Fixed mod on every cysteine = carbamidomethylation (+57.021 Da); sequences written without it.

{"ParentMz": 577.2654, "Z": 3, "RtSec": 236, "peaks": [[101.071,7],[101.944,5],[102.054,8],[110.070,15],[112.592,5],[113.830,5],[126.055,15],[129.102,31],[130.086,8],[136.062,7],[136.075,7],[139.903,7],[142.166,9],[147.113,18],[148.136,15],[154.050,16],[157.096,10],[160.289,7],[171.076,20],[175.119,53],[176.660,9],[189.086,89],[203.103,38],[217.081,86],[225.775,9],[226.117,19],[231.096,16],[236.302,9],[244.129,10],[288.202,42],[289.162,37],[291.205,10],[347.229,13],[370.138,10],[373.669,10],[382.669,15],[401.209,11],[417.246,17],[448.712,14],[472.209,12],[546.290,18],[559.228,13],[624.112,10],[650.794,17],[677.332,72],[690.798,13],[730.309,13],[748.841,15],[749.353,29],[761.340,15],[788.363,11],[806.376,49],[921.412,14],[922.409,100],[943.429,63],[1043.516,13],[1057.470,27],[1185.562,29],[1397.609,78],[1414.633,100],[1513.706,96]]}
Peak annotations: y1 (175.119); y2 (288.202); y3 (417.246); y4 (546.290); y5 (677.332); y6 (806.376); y7 (943.429); y8 (1057.470); y9 (1185.562); y10^2 (650.794); y11 (1414.633); y12 (1513.706); b2 (217.081); y6-18 (788.363); y11-17 (1397.609); y12-17^2 (748.841); a2 (189.086); int DK (244.129); imm E (102.054); imm H (110.070)
Candidate sequences:
- SEVNDKNHEMEEIR | 0.99
PTMs: none; Formula: C69H112N22O28S; Calculated mass: 1728.7737 Da; Mass error: +0.4 ppm; Neutral mass: 1728.774 Da

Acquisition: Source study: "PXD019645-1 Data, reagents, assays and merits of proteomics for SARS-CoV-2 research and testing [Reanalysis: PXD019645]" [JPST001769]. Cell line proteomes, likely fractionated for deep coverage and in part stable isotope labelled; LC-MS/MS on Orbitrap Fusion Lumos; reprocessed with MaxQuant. Digest: trypsin. The peptides were measured on Orbitrap Fusion Lumos.